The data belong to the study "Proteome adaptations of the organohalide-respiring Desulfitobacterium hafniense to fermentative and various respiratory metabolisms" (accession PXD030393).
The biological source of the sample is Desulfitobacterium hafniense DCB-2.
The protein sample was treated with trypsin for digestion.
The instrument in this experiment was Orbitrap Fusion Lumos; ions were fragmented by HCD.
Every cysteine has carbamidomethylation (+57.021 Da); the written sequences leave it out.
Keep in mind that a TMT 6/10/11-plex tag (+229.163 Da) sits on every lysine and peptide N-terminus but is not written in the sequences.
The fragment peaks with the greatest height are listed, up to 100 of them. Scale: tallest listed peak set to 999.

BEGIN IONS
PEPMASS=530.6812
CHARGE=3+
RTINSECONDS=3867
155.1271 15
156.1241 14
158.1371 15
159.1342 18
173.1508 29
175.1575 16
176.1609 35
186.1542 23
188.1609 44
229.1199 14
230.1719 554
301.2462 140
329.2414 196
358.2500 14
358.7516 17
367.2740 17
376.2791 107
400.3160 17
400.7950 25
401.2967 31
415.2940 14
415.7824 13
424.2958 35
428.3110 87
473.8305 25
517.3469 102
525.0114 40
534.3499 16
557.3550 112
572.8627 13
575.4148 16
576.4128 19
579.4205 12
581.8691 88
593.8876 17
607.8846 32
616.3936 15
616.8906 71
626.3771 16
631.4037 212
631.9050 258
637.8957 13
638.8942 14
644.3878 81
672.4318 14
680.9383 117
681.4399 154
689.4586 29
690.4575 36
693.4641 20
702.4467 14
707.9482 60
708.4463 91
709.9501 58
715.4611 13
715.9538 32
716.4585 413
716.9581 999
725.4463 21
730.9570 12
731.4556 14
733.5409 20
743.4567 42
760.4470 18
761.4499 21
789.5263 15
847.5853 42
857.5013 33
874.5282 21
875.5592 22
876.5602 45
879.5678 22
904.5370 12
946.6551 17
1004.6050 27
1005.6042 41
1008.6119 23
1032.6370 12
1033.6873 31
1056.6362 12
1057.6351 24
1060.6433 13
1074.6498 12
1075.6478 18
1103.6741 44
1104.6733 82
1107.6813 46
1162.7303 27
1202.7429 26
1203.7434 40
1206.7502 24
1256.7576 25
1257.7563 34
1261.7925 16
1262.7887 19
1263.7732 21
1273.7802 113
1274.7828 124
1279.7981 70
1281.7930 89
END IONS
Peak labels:
376.2791: y1
733.5409: y2
367.2740: y2²⁺
847.5853: y3
424.2958: y3²⁺
946.6551: y4
473.8305: y4²⁺
1033.6873: y5
517.3469: y5²⁺
1162.7303: y6
581.8691: y6²⁺
1261.7925: y7
631.4037: y7²⁺
329.2414: b1
428.3110: b2
557.3550: b3
644.3878: b4
743.4567: b5
857.5013: b6
607.8846: b7²⁺
415.7824: y3-NH3²⁺
572.8627: y6-H2O²⁺
626.3771: b4-H2O
725.4463: b5-H2O
301.2462: a1
400.3160: a2
616.3936: a4
715.4611: a5
525.0114: precursor-NH3³⁺
230.1719: tag ion
631.9050: y7²⁺ isotope
1262.7887: y7 isotope
Putative peptide: VVESVNKK 99%
PTMs: only the fixed ones
Theoretical neutral mass: 1589.0121 Da
Intensity explained: 40%
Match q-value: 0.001
Protein: Transcription antitermination protein NusB (nusB, B8FQ61)
Organism: Desulfitobacterium hafniense
Order taken from the database: none